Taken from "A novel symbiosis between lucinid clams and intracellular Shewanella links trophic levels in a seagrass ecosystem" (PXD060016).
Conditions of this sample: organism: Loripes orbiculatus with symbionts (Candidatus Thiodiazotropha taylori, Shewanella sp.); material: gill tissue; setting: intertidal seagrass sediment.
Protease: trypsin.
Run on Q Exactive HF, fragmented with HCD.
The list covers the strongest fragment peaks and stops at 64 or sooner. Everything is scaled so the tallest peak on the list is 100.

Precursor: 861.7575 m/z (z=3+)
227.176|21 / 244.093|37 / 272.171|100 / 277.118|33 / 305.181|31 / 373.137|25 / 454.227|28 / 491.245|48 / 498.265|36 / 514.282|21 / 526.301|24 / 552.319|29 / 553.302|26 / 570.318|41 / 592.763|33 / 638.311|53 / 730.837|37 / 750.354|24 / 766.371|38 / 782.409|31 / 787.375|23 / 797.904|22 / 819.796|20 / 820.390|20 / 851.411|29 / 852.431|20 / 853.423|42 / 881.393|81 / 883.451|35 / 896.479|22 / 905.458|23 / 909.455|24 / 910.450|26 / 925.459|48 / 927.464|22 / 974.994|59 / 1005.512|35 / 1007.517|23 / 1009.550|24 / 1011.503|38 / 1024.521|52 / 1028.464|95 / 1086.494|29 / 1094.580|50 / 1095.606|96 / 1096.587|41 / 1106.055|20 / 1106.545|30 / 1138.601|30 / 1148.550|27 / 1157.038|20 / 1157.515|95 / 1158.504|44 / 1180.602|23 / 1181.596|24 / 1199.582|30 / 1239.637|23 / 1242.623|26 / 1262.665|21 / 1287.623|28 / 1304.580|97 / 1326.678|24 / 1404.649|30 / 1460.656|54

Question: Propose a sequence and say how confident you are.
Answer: QAGTIVWNGPVGVFEFDQFGEGTK, probability 0.99

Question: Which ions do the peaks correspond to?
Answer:
- 1304.58: y11
- 1157.52: y10
- 1028.46: y9
- 881.39: y8
- 1460.66: y13
- 638.31: y6
- 1024.52: b10
- 491.25: y5
- 853.42: b8-NH3
- 570.32: b6
- 766.37: y7
- 244.09: int. DQ
- 730.84: y13++
- 277.12: int. FE
- 305.18: y3
- 1106.55: b11-NH3
- 552.32: b6-H2O
- 454.23: b5-NH3
- 553.30: b6-NH3
- 910.45: b9-NH3
- 1181.60: b12 isotope
- 909.46: b9-H2O
- 1180.60: b12
- 927.46: b9
- 1262.67: b13-NH3
- 820.39: y15-NH3++
- 852.43: b8-H2O

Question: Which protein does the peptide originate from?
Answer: Phosphoglycerate kinase (pgk, A0AAD1NM31, Shewanella algae), residues 305 to 328 (not unique: other genes encoding it, 1).

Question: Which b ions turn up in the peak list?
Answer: b6, b9, b10 and b12.